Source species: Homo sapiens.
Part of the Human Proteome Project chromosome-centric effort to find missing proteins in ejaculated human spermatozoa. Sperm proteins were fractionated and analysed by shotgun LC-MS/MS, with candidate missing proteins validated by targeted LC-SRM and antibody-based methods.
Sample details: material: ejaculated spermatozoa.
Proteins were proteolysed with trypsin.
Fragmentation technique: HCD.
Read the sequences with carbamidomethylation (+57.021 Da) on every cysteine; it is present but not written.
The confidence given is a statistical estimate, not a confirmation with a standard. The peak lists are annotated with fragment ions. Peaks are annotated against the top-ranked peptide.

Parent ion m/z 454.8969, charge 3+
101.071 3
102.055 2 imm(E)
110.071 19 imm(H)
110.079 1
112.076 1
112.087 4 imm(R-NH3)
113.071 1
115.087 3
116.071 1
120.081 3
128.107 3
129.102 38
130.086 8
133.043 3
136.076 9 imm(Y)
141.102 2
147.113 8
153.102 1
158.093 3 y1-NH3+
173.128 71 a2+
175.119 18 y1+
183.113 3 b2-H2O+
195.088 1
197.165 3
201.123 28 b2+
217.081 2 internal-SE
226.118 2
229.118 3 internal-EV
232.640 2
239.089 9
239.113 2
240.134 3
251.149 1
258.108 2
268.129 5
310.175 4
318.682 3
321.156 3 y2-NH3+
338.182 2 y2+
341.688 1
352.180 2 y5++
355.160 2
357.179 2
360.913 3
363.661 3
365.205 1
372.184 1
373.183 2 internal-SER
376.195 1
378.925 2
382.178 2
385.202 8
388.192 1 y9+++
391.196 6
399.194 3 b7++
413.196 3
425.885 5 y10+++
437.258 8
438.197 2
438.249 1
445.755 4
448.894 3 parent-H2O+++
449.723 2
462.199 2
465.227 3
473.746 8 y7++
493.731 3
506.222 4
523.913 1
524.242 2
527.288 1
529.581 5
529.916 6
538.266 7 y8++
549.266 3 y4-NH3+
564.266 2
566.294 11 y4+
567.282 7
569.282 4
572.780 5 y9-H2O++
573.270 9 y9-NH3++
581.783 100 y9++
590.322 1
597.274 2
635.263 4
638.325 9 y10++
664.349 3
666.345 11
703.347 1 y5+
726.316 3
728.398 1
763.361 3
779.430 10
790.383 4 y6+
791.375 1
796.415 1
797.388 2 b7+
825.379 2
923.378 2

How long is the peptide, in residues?
It has 11 residues.

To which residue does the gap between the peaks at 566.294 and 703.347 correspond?
The residue matching the gap of 137.053 is histidine (H), residue mass 137.059.

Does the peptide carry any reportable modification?
No, there is none to report.

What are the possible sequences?
SLSERSHEVYR, probability 99%